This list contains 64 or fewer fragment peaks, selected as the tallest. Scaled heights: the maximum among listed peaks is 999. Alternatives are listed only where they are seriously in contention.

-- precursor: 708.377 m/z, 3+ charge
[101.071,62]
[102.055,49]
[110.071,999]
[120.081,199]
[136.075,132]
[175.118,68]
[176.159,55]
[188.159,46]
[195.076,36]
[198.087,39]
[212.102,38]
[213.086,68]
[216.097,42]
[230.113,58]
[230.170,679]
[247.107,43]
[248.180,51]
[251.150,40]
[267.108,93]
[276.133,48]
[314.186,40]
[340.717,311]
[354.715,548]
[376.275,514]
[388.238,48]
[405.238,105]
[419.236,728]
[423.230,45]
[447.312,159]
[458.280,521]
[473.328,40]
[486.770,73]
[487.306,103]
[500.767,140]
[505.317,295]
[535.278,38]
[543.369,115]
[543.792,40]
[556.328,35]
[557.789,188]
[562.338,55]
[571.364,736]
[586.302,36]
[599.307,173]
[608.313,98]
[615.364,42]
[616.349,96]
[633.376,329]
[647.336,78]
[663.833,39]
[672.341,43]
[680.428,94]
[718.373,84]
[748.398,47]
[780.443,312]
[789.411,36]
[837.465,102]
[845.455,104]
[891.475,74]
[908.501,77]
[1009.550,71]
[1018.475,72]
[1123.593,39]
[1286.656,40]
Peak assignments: 110.071 H immonium | 571.364 b2 | 419.236 b4^2 | 230.170 cleaved tag | 354.715 b3^2 | 458.280 b1 | 376.275 y1 | 633.376 y3 | 780.443 y4 | 505.317 y2 | 120.081 F immonium | 557.789 b6^2 | 599.307 b7-18^2 | 500.767 b5^2 | 136.075 Y immonium | 543.369 a2 | 487.306 y2-18 | 837.465 b4 | 608.313 b7^2 | 616.349 y3-17 | 680.428 a3 | 267.108 int(HE) | 908.501 y5 | 891.475 y5-17 | 1009.550 y6 | 101.071 Q immonium | 230.113 int(TQ) | 102.055 E immonium | 276.133 int(QF) | 672.341 b8^2 | 216.097 int(NT) | 615.364 y3-18 | 251.150 int(LH) | 1286.656 y8 | 663.833 b8-17^2 | 198.087 int(NT-18) | 1123.593 y7 | 212.102 int(TQ-18)
Proposed peptide: [TMT6plex]-K[Succinyl]LHEYNTQFQEK[TMT6plex]
Est. probability: 0.90
Alternatives: none found
Modifications: a TMT 6/10/11-plex tag on the N-terminus, succinylation on K1 and a TMT 6/10/11-plex tag on K12; Theoretical neutral mass: 2122.1101 Da; Share of listed intensity explained: 82%; Backbone bonds with an ion: 11 of 11; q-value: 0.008; Organism: Mus musculus; Precursor neutral mass: 2122.109 Da; Stretches of unproven order: none

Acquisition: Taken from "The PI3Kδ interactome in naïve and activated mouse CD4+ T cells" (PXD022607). Sample source (organism): Mus musculus. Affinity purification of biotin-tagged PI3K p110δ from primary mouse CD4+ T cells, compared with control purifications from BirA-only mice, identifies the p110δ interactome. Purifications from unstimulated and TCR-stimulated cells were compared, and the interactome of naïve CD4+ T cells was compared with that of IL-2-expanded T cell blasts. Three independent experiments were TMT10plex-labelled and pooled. Recorded for this sample: material: CD4+ T cell blasts; extract: streptavidin affinity purification; mixed: p110δ-AviTag vs control pull-down, unstimulated vs TCR-stimulated. Protease for the digest: trypsin. Precursors were fragmented using HCD; instrument: Q Exactive Plus.